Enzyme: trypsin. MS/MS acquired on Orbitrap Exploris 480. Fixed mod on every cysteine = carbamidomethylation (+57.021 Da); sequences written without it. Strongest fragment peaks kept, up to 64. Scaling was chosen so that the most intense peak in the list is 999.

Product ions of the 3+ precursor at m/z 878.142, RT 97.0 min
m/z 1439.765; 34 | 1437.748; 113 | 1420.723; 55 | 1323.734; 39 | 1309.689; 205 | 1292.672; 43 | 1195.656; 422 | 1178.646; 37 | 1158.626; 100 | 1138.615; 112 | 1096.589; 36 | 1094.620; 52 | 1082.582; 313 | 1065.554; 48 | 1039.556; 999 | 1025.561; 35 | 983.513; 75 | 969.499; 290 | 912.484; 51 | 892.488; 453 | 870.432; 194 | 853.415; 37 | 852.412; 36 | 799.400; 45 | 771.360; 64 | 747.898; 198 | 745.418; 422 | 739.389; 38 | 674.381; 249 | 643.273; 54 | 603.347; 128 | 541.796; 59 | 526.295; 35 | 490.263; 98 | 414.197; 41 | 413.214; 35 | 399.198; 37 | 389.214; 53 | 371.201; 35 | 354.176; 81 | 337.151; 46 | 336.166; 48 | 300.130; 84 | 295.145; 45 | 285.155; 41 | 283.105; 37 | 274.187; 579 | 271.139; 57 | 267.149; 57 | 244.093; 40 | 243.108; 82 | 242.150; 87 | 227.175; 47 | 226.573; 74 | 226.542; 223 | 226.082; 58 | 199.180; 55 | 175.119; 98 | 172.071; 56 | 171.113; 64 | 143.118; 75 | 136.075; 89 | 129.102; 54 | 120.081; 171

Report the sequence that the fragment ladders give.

The precursor sits at m/z 878.142 with charge 3+, so the neutral mass is 2631.404 Da.

Series: y; read from: C-terminus; start: water plus a proton (19.018):
y1 175.119: +156.101 = R
y2 274.187: +99.068 = V
y3 389.214: +115.027 = D
y4 490.263: +101.049 = T
y5 603.347: +113.084 = L/I
y6 674.381: +71.034 = A
y7 745.418: +71.037 = A
y8 892.488: +147.070 = F
y9 1039.556: +147.068 = F
y10 1138.615: +99.059 = V
y12 1309.689: +171.074 = a mass that would fit G + N
Step from the final y ion to the whole peptide (MH+): 1322.72 = a gap that this step does not resolve

b-ion ladder, read starting at the N-terminus, from a single proton (1.007):
b2 171.113: +170.106 = a mass that would fit A + V, or G + L/I
b3 285.155: +114.042 = N
b4 414.197: +129.042 = E
b6 643.273: +229.076 = a mass that would fit D + N
b7 771.360: +128.087 = K
b8 870.432: +99.072 = V
b9 969.499: +99.067 = V
b10 1082.582: +113.083 = L/I
b11 1195.656: +113.074 = L/I
b12 1323.734: +128.078 = Q

These singly charged ions give only part of the sequence: <170.106>NE<229.076>KVVLLQ<171.074>VFFAALTDVR. L = Leu or Ile.

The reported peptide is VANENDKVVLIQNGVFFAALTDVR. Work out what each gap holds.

The gap of 170.106 is VA, calculated 170.106.
The gap of 229.076 is ND, calculated 229.070.
The gap of 171.074 is NG, calculated 171.064.
Calculated mass 2631.402 Da; observed 2631.404 Da.

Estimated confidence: very strong, 99%
Annotation: Imm-F = 120.081, a(2) = 143.118, b(2) = 171.113, int NG = 172.071, y(1) = 175.119, int LI-CO = 199.180, int NE-H2O = 226.082, int LI = 227.175, int IQ = 242.150, int QN = 243.108, int NE = 244.093, b(3)-H2O = 267.149, int NGV = 271.139, y(2) = 274.187, b(3) = 285.155, int FF = 295.145, int QNG = 300.130, y(3)-H2O = 371.201, y(3) = 389.214, int QNGV = 399.198, int IQNG = 413.214, b(4) = 414.197, y(4) = 490.263, b(10)²⁺ = 541.796, y(5) = 603.347, b(6) = 643.273, y(6) = 674.381, b(14)-NH3²⁺ = 739.389, y(7) = 745.418, b(14)²⁺ = 747.898, b(7) = 771.360, b(8)-H2O = 852.412, b(8)-H2O M+1 = 853.415, b(8) = 870.432, y(8) = 892.488, b(9) = 969.499, y(9) = 1039.556, b(10)-NH3 = 1065.554, b(10) = 1082.582, y(10) = 1138.615, b(11)-NH3 = 1178.646, b(11) = 1195.656, y(12)-NH3 = 1292.672, y(12) = 1309.689, b(12) = 1323.734